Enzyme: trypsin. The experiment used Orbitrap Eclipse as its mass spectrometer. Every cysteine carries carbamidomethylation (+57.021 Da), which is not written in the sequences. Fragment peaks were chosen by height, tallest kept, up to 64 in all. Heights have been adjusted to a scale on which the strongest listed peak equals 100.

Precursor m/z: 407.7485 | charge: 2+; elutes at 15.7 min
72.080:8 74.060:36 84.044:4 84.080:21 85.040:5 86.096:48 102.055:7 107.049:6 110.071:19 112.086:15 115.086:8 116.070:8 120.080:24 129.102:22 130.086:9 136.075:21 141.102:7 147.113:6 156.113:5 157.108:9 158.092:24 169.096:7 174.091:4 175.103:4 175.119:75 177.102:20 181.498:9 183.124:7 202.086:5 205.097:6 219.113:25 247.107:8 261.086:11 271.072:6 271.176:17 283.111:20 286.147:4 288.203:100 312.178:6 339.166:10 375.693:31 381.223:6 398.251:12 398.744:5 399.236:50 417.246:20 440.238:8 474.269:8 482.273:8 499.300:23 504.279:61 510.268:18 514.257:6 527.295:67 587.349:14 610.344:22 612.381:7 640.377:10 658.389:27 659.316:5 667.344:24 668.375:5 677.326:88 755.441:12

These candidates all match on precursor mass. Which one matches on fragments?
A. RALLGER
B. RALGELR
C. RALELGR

Answer B: RALGELR. How many b and y ions does each candidate match? 5 for A, 9 for B and 5 for C.

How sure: very likely, 95%
What each peak is:
84.044: imm(E-18)
86.096: imm(L/I)
102.055: imm(E)
112.086: imm(R-17)
157.108: y1-18
158.092: y1-17
175.119: y1
271.176: y2-17
288.203: y2
312.178: b6-17(2+)
381.223: b4-17
398.251: b4
398.744: prec-18(2+)
399.236: prec-17(2+)
417.246: y3
474.269: y4
499.300: a5
510.268: b5-17
527.295: b5
587.349: y5
612.381: a6
640.377: b6
658.389: y6